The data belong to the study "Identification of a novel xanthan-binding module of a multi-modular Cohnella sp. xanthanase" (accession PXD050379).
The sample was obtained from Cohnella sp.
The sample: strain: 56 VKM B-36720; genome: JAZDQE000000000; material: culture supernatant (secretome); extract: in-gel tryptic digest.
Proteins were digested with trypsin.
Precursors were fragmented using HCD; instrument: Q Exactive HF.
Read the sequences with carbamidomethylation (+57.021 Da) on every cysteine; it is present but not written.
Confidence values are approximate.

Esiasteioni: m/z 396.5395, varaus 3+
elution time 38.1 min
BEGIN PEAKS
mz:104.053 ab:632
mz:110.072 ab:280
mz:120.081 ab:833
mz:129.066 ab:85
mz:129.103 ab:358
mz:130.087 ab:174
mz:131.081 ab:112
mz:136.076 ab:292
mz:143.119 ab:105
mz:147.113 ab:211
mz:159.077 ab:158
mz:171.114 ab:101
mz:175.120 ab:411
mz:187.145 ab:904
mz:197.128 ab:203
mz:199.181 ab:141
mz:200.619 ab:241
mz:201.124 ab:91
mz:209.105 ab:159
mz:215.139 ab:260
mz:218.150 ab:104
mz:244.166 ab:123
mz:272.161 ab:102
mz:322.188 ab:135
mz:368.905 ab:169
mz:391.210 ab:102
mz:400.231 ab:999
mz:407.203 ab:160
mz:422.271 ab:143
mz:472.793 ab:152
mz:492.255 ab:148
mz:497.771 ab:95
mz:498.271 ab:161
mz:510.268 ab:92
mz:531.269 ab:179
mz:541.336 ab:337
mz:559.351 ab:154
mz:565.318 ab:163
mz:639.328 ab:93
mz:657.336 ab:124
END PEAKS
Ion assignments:
y1 175.120
y3 400.231
y3^2 200.619
y4 531.269
b2 209.105
b3 322.188
b5 510.268
b6 657.336
b4-18 391.210
b5-18 492.255
b6-18 639.328
internal IS 201.124
internal AIS 272.161
imm(M) 104.053
imm(H) 110.072
imm(F) 120.081
Ranking:
1. HAISTFMPQR, probability 0.99
Modifications: none; Chemical formula: C52H82N16O14S; Theoretical neutral mass: 1186.5917 Da; Mass error: +4.2 ppm; Matched intensity: 49%; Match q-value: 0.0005; Residues whose order the peaks leave open: H1-A2, S4-T5, P8-Q9